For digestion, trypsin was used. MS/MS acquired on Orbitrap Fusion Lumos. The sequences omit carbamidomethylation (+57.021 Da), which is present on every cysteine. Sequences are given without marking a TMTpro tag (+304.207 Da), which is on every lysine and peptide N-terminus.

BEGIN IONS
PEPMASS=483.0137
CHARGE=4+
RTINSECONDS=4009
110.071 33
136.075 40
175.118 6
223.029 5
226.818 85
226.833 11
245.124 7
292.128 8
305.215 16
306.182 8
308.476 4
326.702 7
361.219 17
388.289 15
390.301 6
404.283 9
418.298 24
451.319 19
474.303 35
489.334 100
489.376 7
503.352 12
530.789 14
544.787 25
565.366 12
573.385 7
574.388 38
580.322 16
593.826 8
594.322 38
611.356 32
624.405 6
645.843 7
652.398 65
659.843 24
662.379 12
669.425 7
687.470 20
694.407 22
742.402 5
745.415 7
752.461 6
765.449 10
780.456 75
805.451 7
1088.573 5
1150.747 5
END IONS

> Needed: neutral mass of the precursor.
A neutral mass of 1928.026 Da follows from (m/z − 1.00728) × 4.

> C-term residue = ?
Arginine, i.e. R.

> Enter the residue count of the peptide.
13 residues in total.

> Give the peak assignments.
175.118 y1, 361.219 y3, 474.303 y4, 611.356 y5, 306.182 y5²⁺, 742.402 y6, 404.283 b1, 1088.573 b6, 544.787 b6²⁺, 594.322 b7²⁺, 659.843 b8²⁺, 245.124 y2-NH3, 110.071 immonium H, 136.075 immonium Y, 305.215 intact tag

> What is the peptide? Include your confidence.
VDRYSYVMHLVSR
Conf.: near certain

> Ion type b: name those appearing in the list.
b1, b6, b7 and b8.

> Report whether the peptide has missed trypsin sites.
missed=1; after R3.